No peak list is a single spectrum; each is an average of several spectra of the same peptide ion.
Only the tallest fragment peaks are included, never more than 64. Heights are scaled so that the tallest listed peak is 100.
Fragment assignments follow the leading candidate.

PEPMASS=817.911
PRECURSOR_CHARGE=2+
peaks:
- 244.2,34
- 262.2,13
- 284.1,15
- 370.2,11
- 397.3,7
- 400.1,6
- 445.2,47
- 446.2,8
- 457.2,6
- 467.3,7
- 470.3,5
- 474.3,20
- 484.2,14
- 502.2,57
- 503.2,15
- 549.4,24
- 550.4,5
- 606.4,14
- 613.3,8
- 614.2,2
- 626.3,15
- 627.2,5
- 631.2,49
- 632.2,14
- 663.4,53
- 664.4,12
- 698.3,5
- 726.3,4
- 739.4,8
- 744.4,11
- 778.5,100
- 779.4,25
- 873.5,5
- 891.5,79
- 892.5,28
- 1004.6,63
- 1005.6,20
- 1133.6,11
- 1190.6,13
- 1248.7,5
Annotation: b3-H2O (370.2), b4 (445.2), b4 isotope (446.2), a5 (474.3), b5-H2O (484.2), b5 (502.2), b5 isotope (503.2), y4 (549.4), y4 isotope (550.4), y5 (606.4), b6-H2O (613.3), b6-H2O isotope (614.2), b6 (631.2), b6 isotope (632.2), y6 (663.4), y6 isotope (664.4), b7-H2O (726.3), b7 (744.4), y7 (778.5), y7 isotope (779.4), y8-H2O (873.5), y8 (891.5), y8 isotope (892.5), y9 (1004.6), y9 isotope (1005.6), y10 (1133.6), y11 (1190.6)
Proposed peptide: E[Glu->pyro-Glu]EFGGELIDGGPWL[Label:13C(6)]K
Match confidence: 99%
Chemical formula: C70[13C]6H109N17O23
Monoisotopic mass: 1633.8084 Da
Intensity explained: 84%
Bonds covered: 8 of 14
Taxon: Escherichia coli

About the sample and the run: The material is from Escherichia coli. MS2 fragmentation method: HCD. The fragment scans are low resolution (about ±0.5 m/z).